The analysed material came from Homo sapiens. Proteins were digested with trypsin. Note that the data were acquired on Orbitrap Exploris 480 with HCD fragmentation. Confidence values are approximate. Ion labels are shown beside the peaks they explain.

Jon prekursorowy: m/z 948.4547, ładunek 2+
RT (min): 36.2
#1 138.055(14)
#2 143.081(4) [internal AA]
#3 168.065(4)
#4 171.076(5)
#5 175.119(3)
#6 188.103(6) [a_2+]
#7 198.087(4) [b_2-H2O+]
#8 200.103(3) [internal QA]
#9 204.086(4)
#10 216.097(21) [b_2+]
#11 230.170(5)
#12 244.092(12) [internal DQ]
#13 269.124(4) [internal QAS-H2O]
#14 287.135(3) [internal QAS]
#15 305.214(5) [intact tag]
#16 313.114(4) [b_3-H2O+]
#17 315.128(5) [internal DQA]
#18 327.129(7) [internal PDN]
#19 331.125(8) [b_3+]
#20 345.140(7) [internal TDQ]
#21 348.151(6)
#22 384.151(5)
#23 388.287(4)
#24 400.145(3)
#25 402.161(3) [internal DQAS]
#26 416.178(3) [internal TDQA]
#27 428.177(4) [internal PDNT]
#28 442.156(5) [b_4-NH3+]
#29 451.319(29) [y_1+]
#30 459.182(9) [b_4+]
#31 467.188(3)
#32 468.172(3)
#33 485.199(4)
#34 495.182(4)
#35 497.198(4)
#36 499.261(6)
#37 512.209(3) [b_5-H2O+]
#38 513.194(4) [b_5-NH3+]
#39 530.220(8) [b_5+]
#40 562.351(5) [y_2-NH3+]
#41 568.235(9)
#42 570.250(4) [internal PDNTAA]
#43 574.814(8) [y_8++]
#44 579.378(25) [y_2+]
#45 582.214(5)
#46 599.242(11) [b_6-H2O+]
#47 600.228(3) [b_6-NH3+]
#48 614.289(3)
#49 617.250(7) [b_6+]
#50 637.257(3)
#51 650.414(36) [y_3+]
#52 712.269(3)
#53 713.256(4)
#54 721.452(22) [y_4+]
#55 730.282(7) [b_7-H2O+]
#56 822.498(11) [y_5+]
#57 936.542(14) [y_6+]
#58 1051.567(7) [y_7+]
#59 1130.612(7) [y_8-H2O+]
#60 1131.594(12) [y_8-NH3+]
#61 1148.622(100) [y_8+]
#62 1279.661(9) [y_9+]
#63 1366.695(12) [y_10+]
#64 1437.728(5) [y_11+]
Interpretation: NTDQASMPDNTAAQK[+304.2071], probability 0.99
Modified residues: a TMTpro tag on K15 | Calculated mass: 1894.9015 Da | Mass error: -3.5 ppm | Intensity explained: 82% | Bonds covered: 13 of 14 | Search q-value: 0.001 | Observed mass: 1894.895 Da | Order not fixed by the main ion series: N1-T2